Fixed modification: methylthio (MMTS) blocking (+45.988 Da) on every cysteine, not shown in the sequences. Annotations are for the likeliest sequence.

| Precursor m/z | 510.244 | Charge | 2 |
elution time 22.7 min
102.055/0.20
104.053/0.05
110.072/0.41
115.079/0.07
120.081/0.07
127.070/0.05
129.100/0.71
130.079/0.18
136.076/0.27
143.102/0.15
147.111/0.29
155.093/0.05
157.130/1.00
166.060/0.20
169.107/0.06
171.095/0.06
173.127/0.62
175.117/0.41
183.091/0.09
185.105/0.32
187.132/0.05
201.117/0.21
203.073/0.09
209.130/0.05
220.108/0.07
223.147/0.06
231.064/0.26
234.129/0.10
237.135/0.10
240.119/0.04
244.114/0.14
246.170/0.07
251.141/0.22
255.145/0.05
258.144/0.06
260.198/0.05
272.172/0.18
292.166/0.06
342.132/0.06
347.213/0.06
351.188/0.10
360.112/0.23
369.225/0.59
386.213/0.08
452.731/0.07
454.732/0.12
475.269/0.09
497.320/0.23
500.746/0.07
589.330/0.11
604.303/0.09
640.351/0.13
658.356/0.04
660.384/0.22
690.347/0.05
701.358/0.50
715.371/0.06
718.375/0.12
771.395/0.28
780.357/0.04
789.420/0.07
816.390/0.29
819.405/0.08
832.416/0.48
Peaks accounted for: 175.12 -> y1 +R; 272.17 -> y2 +P; 369.23 -> y3 +P; 497.32 -> y4 +K; 660.38 -> y5 +Y; 789.42 -> y6 +E; 452.73 -> y7^2+ +D; 231.06 -> b2 +DD; 255.15 -> y2-17; 386.21 -> y6-18^2+; 102.06 -> immonium E; 136.08 -> immonium Y
Peptide call: DDEYKPPR, probability 0.99
Modifications: none
Molecular formula: C44H66N12O16
Monoisotopic mass: 1018.4720 Da
Share of listed intensity explained: 23%
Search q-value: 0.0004
Organism: Gallus gallus

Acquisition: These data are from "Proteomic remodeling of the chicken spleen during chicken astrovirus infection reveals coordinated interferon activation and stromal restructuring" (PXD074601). The sample was obtained from Gallus gallus. Recorded for this sample: strain: specific-pathogen-free White Leghorn; material: spleen; time: 4 days post-infection. Protease for the digest: trypsin. The peptides were measured on Q Exactive.